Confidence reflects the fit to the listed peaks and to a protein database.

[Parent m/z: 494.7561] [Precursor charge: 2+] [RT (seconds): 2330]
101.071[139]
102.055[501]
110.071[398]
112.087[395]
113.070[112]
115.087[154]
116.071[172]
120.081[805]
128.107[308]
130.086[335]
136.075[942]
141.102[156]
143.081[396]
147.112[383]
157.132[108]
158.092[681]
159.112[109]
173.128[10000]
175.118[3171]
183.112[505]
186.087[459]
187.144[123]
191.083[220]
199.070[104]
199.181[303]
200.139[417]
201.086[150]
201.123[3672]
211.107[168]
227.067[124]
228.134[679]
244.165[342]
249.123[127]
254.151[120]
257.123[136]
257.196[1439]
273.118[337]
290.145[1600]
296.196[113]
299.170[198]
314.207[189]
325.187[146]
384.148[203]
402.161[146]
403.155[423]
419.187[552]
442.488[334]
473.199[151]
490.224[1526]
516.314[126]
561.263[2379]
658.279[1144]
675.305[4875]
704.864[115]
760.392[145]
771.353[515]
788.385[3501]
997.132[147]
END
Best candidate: SLLNAAEDR [almost certain, 99%]
Mods: none; Formula: C40H69N13O16; Monoisotopic mass: 987.4985 Da; Explained intensity: 81%; Protein: Glutamine-dependent NAD(+) synthetase (HMPREF9195_01503, A0AA87NR30); Location: 65-73; Stretches of unproven order: S1-L2
Peak annotations: 102.055: immonium E; 112.087: immonium R-NH3; 115.087: AA-CO internal; 143.081: AA internal; 158.092: y1-NH3; 173.128: a2; 175.118: y1; 183.112: b2-H2O; 186.087: NA internal; 200.139: LN-CO internal; 201.086: AE internal; 201.123: b2; 228.134: LN internal; 257.123: NAA internal; 273.118: y2-NH3; 290.145: y2; 296.196: b3-H2O; 299.170: LNA internal; 314.207: b3; 402.161: y3-NH3; 419.187: y3; 473.199: y4-NH3; 490.224: y4; 561.263: y5; 658.279: y6-NH3; 675.305: y6; 788.385: y7

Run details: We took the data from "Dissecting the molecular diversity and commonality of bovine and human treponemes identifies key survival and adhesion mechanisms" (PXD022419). Experimental condition: material: cell pellet. Proteins were subjected to digestion with trypsin. MS/MS acquired on Q Exactive.